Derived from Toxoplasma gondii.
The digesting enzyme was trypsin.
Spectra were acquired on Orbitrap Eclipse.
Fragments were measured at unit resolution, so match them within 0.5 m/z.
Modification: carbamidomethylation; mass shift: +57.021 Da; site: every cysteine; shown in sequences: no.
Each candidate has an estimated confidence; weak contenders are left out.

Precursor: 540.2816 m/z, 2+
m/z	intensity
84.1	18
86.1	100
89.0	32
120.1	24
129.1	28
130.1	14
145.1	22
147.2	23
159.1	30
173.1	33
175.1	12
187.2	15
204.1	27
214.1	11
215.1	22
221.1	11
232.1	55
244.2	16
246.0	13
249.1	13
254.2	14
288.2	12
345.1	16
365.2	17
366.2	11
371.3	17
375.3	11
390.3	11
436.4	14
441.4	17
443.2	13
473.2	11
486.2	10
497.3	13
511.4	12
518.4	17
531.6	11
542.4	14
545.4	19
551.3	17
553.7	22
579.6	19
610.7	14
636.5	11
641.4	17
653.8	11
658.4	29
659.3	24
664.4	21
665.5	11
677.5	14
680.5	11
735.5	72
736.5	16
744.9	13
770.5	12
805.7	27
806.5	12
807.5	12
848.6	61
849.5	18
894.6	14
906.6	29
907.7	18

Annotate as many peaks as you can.
147.2 [y1 +K], 365.2 [y3 +FA], 436.4 [y4 +A], 551.3 [y5 +D], 664.4 [y6 +I], 735.5 [y7 +A], 848.6 [y8 +L], 232.1 [b2 +AC], 345.1 [b3 +L], 129.1 [y1-H2O], 214.1 [b2-H2O], 204.1 [a2], 531.6 [parent-H2O^2], 86.1 [Imm-L/I], 120.1 [Imm-F], 665.5 [y6+i], 736.5 [y7+i], 849.5 [y8+i]

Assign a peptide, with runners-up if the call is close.
ACLAIDAFAK 0.99

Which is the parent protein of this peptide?
Uncharacterized protein (TGME49_223780, S8GEN9), residues 1383 to 1392.

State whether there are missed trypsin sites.
Missed sites: 0.

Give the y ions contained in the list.
y1, y3, y4, y5, y6, y7 and y8.

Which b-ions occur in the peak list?
b2 and b3.